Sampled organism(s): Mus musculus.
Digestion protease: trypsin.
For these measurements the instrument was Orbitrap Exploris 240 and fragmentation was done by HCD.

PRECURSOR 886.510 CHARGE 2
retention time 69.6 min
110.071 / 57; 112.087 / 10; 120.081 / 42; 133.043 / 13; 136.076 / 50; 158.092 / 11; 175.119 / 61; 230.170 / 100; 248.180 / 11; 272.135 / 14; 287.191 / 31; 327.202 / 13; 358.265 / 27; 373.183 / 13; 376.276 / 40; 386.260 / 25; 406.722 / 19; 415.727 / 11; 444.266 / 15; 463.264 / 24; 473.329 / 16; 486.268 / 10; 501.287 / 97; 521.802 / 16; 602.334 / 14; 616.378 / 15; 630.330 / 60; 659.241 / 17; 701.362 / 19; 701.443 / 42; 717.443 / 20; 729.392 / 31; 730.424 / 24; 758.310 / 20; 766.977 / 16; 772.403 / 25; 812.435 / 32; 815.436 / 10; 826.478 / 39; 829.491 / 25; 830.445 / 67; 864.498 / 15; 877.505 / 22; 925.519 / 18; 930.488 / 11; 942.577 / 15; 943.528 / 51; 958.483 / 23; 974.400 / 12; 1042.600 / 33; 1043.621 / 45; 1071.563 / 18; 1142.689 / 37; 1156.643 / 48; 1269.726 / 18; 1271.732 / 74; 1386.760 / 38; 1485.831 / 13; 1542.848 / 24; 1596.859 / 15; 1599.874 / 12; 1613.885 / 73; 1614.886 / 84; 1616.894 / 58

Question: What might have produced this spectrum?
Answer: [TMT6plex]-GVDEVTIVNILTNR 0.99

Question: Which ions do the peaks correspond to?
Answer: 112.087 R-NH3 immonium; 158.092 y1-NH3; 175.119 y1; 230.170 cleaved tag; 272.135 y2-NH3; 287.191 b1; 327.202 internal IVN; 358.265 a2; 373.183 y3-NH3; 386.260 b2; 486.268 y4-NH3; 501.287 b3; 602.334 a4; 616.378 y5; 630.330 b4; 729.392 b5; 730.424 y6; 812.435 b6-H2O; 829.491 y7; 830.445 b6; 877.505 precursor-H2O++; 925.519 b7-H2O; 942.577 y8; 943.528 b7; 1042.600 b8; 1043.621 y9; 1142.689 y10; 1156.643 b9; 1269.726 b10; 1271.732 y11; 1386.760 y12; 1485.831 y13

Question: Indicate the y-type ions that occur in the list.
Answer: y1, y5, y6, y7, y8, y9, y10, y11, y12 and y13.

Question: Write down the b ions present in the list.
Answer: b1, b2, b3, b4, b5, b6, b7, b8, b9 and b10.